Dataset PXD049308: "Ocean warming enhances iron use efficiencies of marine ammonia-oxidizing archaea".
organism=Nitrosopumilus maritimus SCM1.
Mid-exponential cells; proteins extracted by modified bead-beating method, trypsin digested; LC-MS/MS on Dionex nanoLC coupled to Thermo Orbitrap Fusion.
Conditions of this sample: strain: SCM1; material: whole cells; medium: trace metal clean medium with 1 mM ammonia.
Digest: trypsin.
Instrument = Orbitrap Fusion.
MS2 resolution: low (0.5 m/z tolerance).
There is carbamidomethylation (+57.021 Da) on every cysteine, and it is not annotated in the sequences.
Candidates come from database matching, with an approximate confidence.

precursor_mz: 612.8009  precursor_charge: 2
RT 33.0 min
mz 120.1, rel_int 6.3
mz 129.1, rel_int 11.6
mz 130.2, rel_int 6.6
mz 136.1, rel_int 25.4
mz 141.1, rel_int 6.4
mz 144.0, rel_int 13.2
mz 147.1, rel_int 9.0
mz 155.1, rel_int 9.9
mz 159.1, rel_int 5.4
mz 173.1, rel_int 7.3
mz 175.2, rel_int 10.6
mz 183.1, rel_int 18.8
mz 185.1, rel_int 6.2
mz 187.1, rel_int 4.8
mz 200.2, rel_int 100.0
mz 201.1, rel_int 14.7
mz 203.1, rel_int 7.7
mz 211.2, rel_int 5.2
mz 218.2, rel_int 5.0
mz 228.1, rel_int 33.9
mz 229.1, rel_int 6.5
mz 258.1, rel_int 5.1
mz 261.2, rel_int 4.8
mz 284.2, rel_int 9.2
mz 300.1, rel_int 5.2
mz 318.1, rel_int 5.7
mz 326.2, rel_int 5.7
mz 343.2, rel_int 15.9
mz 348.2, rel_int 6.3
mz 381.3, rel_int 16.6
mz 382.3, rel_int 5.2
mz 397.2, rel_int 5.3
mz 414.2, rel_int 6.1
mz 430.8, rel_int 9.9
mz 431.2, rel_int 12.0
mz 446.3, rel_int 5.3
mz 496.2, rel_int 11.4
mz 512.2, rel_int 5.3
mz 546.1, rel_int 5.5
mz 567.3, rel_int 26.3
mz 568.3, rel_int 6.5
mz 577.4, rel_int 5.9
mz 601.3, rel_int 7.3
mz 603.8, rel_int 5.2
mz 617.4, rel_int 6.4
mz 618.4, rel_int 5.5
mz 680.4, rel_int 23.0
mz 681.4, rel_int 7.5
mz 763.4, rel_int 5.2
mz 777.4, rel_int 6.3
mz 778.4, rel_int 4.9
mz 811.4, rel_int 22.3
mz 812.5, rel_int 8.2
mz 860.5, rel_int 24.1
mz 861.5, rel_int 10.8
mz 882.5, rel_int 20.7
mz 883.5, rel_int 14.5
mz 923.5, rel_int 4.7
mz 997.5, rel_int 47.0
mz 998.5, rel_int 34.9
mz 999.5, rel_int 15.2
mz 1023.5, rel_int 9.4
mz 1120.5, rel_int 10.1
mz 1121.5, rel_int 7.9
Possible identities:
* NLDAMIADYAK | 0.99
Mods: none
Formula: C53H85N13O18S
Precursor error: +1.3 ppm
Matched intensity: 61%
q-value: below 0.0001
From protein: ATP phosphoribosyltransferase (Nmar_1559, A9A5X7)
Residues: 105-115
Species: Nitrosopumilus maritimus
Matched peaks:
147.1: y1
218.2: y2
381.3: y3
496.2: y4
567.3: y5
284.2: y5^2
680.4: y6
811.4: y7
882.5: y8
997.5: y9
228.1: b2
343.2: b3
414.2: b4
129.1: y1-H2O
211.2: b2-NH3
326.2: b3-NH3
397.2: b4-NH3
200.2: a2
603.8: precursor-H2O^2
136.1: imm. Y
382.3: y3+i
568.3: y5+i
681.4: y6+i
812.5: y7+i
883.5: y8+i
998.5: y9+i